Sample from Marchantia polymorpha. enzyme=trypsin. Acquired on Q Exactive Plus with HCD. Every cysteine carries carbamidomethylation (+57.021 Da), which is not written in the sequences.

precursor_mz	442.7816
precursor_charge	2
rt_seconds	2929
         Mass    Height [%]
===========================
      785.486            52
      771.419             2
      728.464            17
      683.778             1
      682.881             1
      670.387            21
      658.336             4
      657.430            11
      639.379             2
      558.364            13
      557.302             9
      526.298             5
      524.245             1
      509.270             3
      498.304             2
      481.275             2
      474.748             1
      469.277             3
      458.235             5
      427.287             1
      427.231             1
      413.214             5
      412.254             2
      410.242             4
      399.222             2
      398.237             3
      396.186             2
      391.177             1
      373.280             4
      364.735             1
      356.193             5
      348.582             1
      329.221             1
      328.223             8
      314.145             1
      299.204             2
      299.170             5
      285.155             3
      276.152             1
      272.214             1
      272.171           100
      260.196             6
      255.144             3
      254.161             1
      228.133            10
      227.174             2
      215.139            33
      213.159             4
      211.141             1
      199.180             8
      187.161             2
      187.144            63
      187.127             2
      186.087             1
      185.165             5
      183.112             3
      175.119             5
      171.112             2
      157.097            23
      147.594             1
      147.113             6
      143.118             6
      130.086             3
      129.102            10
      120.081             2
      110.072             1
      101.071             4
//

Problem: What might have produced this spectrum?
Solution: VGAVNAIIK
Match confidence: 0.99

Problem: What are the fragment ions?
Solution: y(8) 785.486, b(2) 157.097, y(7) 728.464, y(5) 558.364, y(6) 657.430, a(2) 129.102, b(3) 228.133, y(1) 147.113, y(2) 260.196, internal NAI 299.170, internal AVNA 356.193, y(3) 373.280, internal AVN 285.155, y(1)-NH3 130.086, internal VNAI 398.237, internal NAII 412.254, y(7)^2 364.735, y(4)-NH3 427.287, y(6)^2 329.221
Probable second peptide in the scan: TLLVADPR/2 at m/z 442.76, with y(1) 175.119, b(2) 215.139, y(2) 272.171, b(3) 328.223, y(4) 458.235, y(5) 557.302, y(6) 670.387